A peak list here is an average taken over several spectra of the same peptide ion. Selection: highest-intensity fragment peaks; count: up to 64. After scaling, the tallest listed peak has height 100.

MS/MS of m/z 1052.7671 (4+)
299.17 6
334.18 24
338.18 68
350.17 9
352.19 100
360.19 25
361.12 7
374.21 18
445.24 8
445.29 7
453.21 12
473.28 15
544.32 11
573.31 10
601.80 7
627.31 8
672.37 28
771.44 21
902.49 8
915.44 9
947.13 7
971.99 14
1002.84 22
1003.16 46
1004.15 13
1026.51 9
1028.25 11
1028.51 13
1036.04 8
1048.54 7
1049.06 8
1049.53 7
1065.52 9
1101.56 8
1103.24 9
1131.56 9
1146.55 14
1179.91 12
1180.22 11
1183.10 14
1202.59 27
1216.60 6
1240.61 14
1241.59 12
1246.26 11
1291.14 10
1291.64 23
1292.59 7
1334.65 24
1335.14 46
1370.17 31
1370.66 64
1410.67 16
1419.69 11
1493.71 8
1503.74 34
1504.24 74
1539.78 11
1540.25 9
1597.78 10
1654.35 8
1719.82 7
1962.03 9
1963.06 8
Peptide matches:
  VPYIAQVMNDAPAVASTDYMKLFAEQVRTYVPADDYR | 99%
Molecular formula: C189H287N47O58S2
Explained intensity: 68%
Peak assignments:
299.17 6 int. AQV
334.18 24 ?
338.18 68 y2
350.17 9 ?
352.19 100 ?
360.19 25 b3
361.12 7 int. MND
374.21 18 int. PYI
445.24 8 int. PYIA
445.29 7 a4
453.21 12 y3
473.28 15 b4
544.32 11 b5
573.31 10 int. PYIAQ
601.80 7 ?
627.31 8 ?
672.37 28 b6
771.44 21 b7
902.49 8 b8
915.44 9 y15++
947.13 7 ?
971.99 14 y16++
1002.84 22 y26+++
1003.16 46 y26+++ iso1
1004.15 13 ?
1026.51 9 y27+++
1028.25 11 ?
1028.51 13 ?
1036.04 8 y17++
1048.54 7 ?
1049.06 8 ?
1049.53 7 ?
1065.52 9 ?
1101.56 8 y18++
1103.24 9 ?
1131.56 9 b10
1146.55 14 y30+++
1179.91 12 ?
1180.22 11 ?
1183.10 14 y19++
1202.59 27 b11
1216.60 6 ?
1240.61 14 y20++
1241.59 12 ?
1246.26 11 ?
1291.14 10 y21++
1291.64 23 y21++ iso1
1292.59 7 ?
1334.65 24 y22++
1335.14 46 y22++ iso1
1370.17 31 y23++
1370.66 64 b13
1410.67 16 y24-H2O++
1419.69 11 y24++
1493.71 8 ?
1503.74 34 y26++
1504.24 74 y26++ iso1
1539.78 11 ?
1540.25 9 ?
1597.78 10 ?
1654.35 8 ?
1719.82 7 ?
1962.03 9 ?
1963.06 8 ?

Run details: In terms of species, the sample is from Escherichia coli. Spectra were acquired by HCD fragmentation.